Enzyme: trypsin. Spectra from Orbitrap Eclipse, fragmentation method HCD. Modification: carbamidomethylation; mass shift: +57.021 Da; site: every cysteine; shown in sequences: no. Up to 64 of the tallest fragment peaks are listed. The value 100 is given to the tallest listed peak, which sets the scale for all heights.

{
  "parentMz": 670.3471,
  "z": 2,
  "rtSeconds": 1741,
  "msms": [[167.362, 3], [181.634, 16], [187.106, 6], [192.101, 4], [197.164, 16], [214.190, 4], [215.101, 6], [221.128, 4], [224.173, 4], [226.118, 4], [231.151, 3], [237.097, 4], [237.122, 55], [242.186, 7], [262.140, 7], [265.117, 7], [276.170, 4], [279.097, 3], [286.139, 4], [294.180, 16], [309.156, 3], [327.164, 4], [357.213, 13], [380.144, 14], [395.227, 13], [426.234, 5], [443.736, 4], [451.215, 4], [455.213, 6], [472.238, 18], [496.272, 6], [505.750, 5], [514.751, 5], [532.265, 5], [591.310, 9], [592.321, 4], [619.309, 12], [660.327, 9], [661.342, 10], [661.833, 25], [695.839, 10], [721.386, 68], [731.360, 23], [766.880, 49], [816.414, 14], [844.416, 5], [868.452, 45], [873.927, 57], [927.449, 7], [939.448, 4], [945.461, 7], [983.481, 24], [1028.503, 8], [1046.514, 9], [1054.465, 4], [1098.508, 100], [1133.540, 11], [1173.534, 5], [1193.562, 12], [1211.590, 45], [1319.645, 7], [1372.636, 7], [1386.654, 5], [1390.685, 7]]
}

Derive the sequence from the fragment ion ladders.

The 2+ precursor ion, m/z 670.3471, has neutral mass 1338.680 Da.

y series from the C-terminal end, starting value H2O + H+ (19.018):
y2 294.180: +275.162 = perhaps F + K (order unknown)
y3 395.227: +101.047 = T
y4 496.272: +101.045 = T
y6 721.386: +225.114 = perhaps P + Q (order unknown)
y7 868.452: +147.066 = F
y8 983.481: +115.029 = D
y9 1098.508: +115.027 = D
y10 1211.590: +113.082 = L/I
From the last y ion to the whole peptide (MH+): 128.10 = K

We read the b series from the N-terminus, starting from a proton (1.007):
b2 242.186: +241.179 = perhaps K + L/I (order unknown)
b3 357.213: +115.027 = D
b4 472.238: +115.025 = D
b5 619.309: +147.071 = F
b7 844.416: +225.107 = perhaps P + Q (order unknown)
b8 945.461: +101.045 = T
b9 1046.514: +101.053 = T
From: last b ion; to: whole peptide (MH+ - H2O); difference: 275.16 = perhaps F + K (order unknown)

Together the steps give KLDDF[225.107]TT[275.162], with each open stretch written as its mass. L is written for L/I.

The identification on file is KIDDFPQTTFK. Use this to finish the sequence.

- PQ: calculated 225.111, observed 225.107
- FK: calculated 275.163, observed 275.162
Whole peptide: calculated 1338.682 Da, measured 1338.680.

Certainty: 99%
Assigned peaks: 214.19 [a2]; 224.17 [b2-18]; 226.12 [internal PQ]; 242.19 [b2]; 276.17 [y2-18]; 294.18 [y2]; 309.16 [internal PQT-18]; 327.16 [internal PQT]; 357.21 [b3]; 395.23 [y3]; 455.21 [b4-17]; 472.24 [b4]; 496.27 [y4]; 514.75 [b9-18^2]; 591.31 [a5]; 619.31 [b5]; 661.34 [parent-18^2]; 661.83 [parent-17^2]; 721.39 [y6]; 844.42 [b7]; 868.45 [y7]; 927.45 [b8-18]; 945.46 [b8]; 983.48 [y8]; 1028.50 [b9-18]; 1046.51 [b9]; 1098.51 [y9]; 1211.59 [y10]
Looks chimeric with: TYDVAAASVTNREEELDK [z=3] - 262.14 [y2]; 265.12 [b2]; 380.14 [b3]; 1133.54 [y9]; 1319.65 [y11]; 1390.69 [y12]